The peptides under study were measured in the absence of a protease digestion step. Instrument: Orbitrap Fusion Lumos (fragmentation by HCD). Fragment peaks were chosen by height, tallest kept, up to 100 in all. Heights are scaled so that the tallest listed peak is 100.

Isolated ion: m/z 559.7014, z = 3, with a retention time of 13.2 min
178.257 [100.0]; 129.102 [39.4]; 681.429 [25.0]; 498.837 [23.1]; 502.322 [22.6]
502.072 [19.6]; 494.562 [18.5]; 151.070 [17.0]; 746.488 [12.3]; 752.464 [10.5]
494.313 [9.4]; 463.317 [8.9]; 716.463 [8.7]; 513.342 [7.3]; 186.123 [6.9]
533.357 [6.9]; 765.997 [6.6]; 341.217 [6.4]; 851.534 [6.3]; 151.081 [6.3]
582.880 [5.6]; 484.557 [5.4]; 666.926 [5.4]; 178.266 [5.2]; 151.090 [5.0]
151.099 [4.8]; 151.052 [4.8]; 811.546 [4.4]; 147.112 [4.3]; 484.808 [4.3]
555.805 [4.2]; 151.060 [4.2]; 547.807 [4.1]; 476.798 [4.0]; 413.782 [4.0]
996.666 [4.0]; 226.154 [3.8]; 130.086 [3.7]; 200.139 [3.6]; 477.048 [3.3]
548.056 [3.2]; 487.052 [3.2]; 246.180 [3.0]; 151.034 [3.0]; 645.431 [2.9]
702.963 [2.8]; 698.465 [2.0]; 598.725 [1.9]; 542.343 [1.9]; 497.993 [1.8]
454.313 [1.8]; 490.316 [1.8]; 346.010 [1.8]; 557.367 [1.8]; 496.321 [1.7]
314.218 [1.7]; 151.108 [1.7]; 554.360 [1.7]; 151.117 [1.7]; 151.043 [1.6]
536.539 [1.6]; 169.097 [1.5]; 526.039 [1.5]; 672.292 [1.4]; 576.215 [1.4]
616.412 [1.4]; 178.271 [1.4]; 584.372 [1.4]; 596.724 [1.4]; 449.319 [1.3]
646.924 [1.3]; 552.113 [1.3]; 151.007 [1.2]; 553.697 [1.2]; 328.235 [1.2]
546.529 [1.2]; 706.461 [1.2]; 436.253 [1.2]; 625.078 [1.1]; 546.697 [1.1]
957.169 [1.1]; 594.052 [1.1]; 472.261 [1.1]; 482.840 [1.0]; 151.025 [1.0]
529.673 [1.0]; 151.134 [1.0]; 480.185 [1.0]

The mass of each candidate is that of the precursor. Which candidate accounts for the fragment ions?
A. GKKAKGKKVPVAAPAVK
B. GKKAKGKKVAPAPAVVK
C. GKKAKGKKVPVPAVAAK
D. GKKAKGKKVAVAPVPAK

(B)
Count the b and y ions that match: 17 for A, 22 for B, 16 for C and 19 for D.

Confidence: near certain
Explained peaks: y1 +K 147.112, y2 +V 246.180, y6 584.372, y7 +P 681.429, y7++ 341.217, y8 +A 752.464, y9 +V 851.534, y10++ +K 490.316, y11++ +K 554.360, y13++ +KG 646.924, y15++ +KA 746.488, y15+++ 497.993, b2 +GK 186.123, b3 +K 314.218, b7 698.465, b8++ +K 413.782, b9++ +V 463.317, b10 +A 996.666, b10++ 498.837, b12++ +PA 582.880, b14++ +PA 666.926, b15++ +V 716.463, b16++ +V 765.997, y1-H2O 129.102, y1-NH3 130.086, b2-NH3 169.097, b5-NH3 496.321, b9-H2O++ 454.313, precursor-H2O+++ 553.697, int(KKA) 328.235, int(PAPAV) 436.253